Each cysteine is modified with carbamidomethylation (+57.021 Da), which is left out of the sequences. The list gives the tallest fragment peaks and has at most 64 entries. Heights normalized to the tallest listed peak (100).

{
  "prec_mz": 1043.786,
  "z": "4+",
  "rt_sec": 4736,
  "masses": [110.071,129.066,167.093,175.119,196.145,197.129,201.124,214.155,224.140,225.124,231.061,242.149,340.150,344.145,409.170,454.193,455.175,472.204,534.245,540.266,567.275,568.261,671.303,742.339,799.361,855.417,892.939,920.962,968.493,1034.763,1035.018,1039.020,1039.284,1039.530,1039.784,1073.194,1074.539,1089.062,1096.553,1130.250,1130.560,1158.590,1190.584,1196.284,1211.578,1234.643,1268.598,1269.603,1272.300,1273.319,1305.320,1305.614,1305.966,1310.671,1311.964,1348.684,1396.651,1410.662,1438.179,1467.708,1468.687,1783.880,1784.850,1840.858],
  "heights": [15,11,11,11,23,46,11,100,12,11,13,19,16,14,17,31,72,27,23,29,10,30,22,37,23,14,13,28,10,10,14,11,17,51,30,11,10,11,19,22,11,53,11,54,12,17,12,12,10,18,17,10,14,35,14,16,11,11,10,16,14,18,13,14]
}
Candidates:
1. QIDDILSVASVRPAVLQVECHPYLAQNELIAHCQARG via the M+1 peak | probable, 90%
Modified residues: only the fixed ones | Formula: C180H292N54O56S2 | Calculated mass: 4170.1103 Da | Bond coverage: 11 of 36 | Taxon: Homo sapiens | Order not fixed by the main ion series: Q1-I2, S7-V8, A9-H21, P22-L24, N27-I30, A31-G37
Identified fragments:
- H immonium, 110.071
- internal LS, 201.124
- a2, 214.155
- b2-H2O, 224.140
- b2-NH3, 225.124
- internal DD, 231.061
- b2, 242.149
- b3-NH3, 340.150
- internal IDD, 344.145
- b4-H2O, 454.193
- b4-NH3, 455.175
- b4, 472.204
- b5-H2O, 567.275
- b5-NH3, 568.261
- y7, 799.361
- y16^2, 920.962
- b26^3, 968.493
- p-H2O^4, 1039.020
- p-NH3^4, 1039.284
- p-NH3^4 iso1, 1039.530
- p-NH3^4 iso2, 1039.784
- b20-NH3^2, 1089.062
- y29^3, 1096.553
- y31^3, 1158.590
- y32^3, 1196.284
- y11, 1268.598
- y11 iso1, 1269.603
- y34^3, 1272.300
- y35^3, 1310.671
- y12, 1396.651
- y13, 1467.708

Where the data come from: This sample is of Homo sapiens origin. Experimental condition: clinical group: histologically normal; time: adult; material: kidney; extract: SDS-PAGE gel protein fractionation; method: gel fractionation, LTQ Orbitrap Elite; fraction: 24. The data were collected using HCD fragmentation.